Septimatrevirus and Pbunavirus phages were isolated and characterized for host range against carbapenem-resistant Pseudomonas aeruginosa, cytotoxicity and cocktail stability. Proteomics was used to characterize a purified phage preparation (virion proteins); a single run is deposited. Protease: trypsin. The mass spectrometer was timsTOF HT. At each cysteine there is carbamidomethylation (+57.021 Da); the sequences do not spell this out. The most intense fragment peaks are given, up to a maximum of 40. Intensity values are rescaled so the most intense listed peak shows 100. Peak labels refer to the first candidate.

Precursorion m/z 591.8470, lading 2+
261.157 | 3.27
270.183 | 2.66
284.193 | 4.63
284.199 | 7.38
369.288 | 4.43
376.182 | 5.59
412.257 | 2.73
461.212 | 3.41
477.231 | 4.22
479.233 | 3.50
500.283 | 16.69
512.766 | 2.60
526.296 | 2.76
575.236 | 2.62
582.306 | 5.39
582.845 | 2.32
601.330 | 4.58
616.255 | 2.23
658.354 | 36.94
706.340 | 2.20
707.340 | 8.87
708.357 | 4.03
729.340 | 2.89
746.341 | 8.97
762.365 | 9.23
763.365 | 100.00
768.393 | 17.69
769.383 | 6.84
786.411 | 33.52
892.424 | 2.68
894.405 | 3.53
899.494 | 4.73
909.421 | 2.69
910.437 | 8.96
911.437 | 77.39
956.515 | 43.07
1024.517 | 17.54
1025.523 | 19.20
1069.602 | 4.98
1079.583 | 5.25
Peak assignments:
500.283	y4
601.330	y5 +T
658.354	y6 +G
786.411	y7 +Q
899.494	y8 +L
956.515	y9 +G
1069.602	y10 +I
284.199	b3 +LIG
769.383	y7-NH3
526.296	y10-H2O^2
582.845	parent-H2O^2
412.257	internal IGLQ
Peptide: LIGLQGTPLDR (confident, 99%)
Molecular formula: C52H91N15O16; Calculated monoisotopic mass: 1181.6768 Da; Cleavages seen: 7 of 10; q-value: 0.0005